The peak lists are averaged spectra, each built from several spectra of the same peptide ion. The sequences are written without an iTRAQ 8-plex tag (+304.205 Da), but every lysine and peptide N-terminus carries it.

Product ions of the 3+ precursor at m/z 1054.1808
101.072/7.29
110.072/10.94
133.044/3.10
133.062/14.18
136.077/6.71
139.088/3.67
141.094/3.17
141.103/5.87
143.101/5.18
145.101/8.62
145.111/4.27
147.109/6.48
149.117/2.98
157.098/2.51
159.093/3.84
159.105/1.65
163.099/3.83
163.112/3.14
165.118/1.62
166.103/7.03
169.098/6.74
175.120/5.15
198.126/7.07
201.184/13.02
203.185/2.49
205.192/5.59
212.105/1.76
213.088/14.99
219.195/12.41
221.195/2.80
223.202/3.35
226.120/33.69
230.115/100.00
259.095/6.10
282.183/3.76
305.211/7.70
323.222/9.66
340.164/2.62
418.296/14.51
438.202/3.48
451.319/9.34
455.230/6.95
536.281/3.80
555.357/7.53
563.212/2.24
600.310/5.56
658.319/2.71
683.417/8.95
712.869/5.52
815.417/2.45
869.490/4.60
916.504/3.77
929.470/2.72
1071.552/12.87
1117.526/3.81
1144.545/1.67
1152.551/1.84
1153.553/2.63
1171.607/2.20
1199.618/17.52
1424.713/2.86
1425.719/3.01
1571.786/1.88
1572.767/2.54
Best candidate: LHQWSDQPQFGLDFDNALSTTPQPN (very high, 99%)
Formula: C134[13C]7H206N37[15N]O45 | Theoretical neutral mass: 3159.5204 Da | Intensity explained: 65% | From protein: Probable ketoamine kinase YniA (yniA, P77739) | Location: 113-137 | Residues the ladder does not order: S5-D6, P8-Q9, G11-A17, L18-T21, P22-Q23
Peak assignments: {"101.07": "imm. Q", "110.07": "imm. H", "133.06": "y1", "159.09": "imm. W", "198.13": "int QP-CO", "212.11": "y2-H2O", "213.09": "y2-NH3", "226.12": "int QP", "230.12": "y2", "305.21": "tag ion", "340.16": "y3-H2O", "418.30": "b1", "438.20": "y4-NH3", "455.23": "y4", "536.28": "b6++", "555.36": "b2", "600.31": "b7++", "658.32": "int PQFGLD", "683.42": "b3", "712.87": "b9++", "869.49": "b4", "1071.55": "b6", "1152.55": "b17++", "1171.61": "a7", "1199.62": "b7", "1424.71": "b9", "1425.72": "b9 13C", "1571.79": "b10", "1572.77": "b10 13C"}

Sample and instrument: The sample was obtained from Escherichia coli. Ions fragmented via HCD.